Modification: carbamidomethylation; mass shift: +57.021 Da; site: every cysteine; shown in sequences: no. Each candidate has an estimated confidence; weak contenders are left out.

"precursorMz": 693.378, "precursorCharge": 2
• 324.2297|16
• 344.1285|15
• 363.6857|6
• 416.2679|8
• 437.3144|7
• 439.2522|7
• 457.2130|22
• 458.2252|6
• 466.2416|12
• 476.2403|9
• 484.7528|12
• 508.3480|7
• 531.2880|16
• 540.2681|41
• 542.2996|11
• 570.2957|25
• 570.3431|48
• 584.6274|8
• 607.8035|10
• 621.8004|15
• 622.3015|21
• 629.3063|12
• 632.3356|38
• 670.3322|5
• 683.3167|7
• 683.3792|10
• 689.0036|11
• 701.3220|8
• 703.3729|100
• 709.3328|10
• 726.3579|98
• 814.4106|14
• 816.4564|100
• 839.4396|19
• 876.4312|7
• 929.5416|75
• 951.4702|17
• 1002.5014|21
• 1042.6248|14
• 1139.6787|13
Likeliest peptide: DMPILIATDVAAR, probability 99%
Modified residues: none | Elemental formula: C60H104N16O19S | Order not fixed by the main ion series: D1-M2, D9-R13
What each peak is:
324.23,int PIL
344.13,b3
437.31,int PILI
457.21,b4
508.35,int PILIA
531.29,y5
542.30,a5
570.30,b5
570.34,y11++
632.34,y6
683.38,b6
703.37,y7
816.46,y8
929.54,y9
1042.62,y10
1139.68,y11

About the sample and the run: Organism: Adineta vaga. Digestion was done with trypsin. Mass spectrometer used: timsTOF Pro.